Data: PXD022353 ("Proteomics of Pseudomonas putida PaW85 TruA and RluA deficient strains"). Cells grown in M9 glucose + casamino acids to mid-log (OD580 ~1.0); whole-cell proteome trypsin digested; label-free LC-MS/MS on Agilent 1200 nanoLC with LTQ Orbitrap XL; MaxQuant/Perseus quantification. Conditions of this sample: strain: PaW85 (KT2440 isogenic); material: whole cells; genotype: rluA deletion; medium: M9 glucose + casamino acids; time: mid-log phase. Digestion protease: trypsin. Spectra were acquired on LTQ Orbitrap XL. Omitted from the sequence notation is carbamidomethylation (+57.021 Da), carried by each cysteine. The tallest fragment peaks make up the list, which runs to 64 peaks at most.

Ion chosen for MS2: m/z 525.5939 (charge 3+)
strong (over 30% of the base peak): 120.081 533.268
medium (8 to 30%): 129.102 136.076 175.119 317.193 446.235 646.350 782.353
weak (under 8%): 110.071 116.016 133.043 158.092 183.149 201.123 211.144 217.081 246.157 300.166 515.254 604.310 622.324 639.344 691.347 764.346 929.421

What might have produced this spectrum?
1. FPLYTCFLSEAAR (prob. 0.99)

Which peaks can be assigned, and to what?
mz,ion
120.081,Imm-F
133.043,Imm-C(cam)
136.076,Imm-Y
158.092,y1-NH3
175.119,y1
183.149,internal-PL-CO
201.123,internal-LS
211.144,internal-PL
217.081,internal-SE
246.157,y2
300.166,y3-NH3
317.193,y3
446.235,y4
515.254,y5-H2O
533.268,y5
604.310,b5-H2O
622.324,b5
646.350,y6
764.346,b6-H2O
782.353,b6
929.421,b7

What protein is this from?
Arginine N-succinyltransferase (astA-I, Q88EI3), residues 209 to 221.